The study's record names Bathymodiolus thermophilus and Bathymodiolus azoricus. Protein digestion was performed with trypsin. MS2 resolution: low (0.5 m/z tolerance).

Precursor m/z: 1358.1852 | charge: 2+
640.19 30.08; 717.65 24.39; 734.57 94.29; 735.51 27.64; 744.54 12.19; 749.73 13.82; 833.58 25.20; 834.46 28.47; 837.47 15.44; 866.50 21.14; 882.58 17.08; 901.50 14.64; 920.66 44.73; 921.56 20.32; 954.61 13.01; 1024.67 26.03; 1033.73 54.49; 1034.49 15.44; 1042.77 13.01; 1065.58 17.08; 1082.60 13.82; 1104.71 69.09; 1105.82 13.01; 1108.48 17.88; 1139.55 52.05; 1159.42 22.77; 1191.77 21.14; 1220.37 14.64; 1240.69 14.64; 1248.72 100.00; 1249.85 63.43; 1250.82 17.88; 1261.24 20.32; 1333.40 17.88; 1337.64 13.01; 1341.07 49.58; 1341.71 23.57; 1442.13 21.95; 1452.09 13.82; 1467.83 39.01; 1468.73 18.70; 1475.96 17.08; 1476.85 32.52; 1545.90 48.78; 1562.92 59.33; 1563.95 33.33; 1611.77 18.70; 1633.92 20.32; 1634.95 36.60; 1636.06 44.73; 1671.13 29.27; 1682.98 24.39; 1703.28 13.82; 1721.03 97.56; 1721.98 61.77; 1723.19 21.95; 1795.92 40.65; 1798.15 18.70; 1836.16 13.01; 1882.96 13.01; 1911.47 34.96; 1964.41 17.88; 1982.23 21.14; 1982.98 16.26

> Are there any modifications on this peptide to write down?
No, none.

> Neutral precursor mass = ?
From (m/z − 1.00728) × 2 we get 2714.356 Da.

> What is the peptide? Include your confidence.
IYYAQNEISASNLGSALSVQASSVSR (confidence 99%)

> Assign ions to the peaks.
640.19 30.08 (?); 717.65 24.39 (?); 734.57 94.29 (y7); 735.51 27.64 (?); 744.54 12.19 (?); 749.73 13.82 (?); 833.58 25.20 (y8); 834.46 28.47 (?); 837.47 15.44 (?); 866.50 21.14 (?); 882.58 17.08 (b7); 901.50 14.64 (?); 920.66 44.73 (y9); 921.56 20.32 (y9 isotope); 954.61 13.01 (?); 1024.67 26.03 (?); 1033.73 54.49 (y10); 1034.49 15.44 (?); 1042.77 13.01 (?); 1065.58 17.08 (b9-NH3); 1082.60 13.82 (b9); 1104.71 69.09 (y11); 1105.82 13.01 (y11 isotope); 1108.48 17.88 (?); 1139.55 52.05 (?); 1159.42 22.77 (?); 1191.77 21.14 (y12); 1220.37 14.64 (y24²⁺); 1240.69 14.64 (b11); 1248.72 100.00 (y13); 1249.85 63.43 (y13 isotope); 1250.82 17.88 (?); 1261.24 20.32 (?); 1333.40 17.88 (?); 1337.64 13.01 (b12-NH3); 1341.07 49.58 (?); 1341.71 23.57 (?); 1442.13 21.95 (?); 1452.09 13.82 (?); 1467.83 39.01 (b13); 1468.73 18.70 (b13 isotope); 1475.96 17.08 (y15); 1476.85 32.52 (?); 1545.90 48.78 (y16-NH3); 1562.92 59.33 (y16); 1563.95 33.33 (y16 isotope); 1611.77 18.70 (b15); 1633.92 20.32 (y17); 1634.95 36.60 (?); 1636.06 44.73 (?); 1671.13 29.27 (?); 1682.98 24.39 (b16); 1703.28 13.82 (?); 1721.03 97.56 (y18); 1721.98 61.77 (y18 isotope); 1723.19 21.95 (?); 1795.92 40.65 (b17); 1798.15 18.70 (?); 1836.16 13.01 (?); 1882.96 13.01 (b18); 1911.47 34.96 (?); 1964.41 17.88 (?); 1982.23 21.14 (b19); 1982.98 16.26 (?)

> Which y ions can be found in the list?
y7, y8, y9, y10, y11, y12, y13, y15, y16, y17, y18 and y24.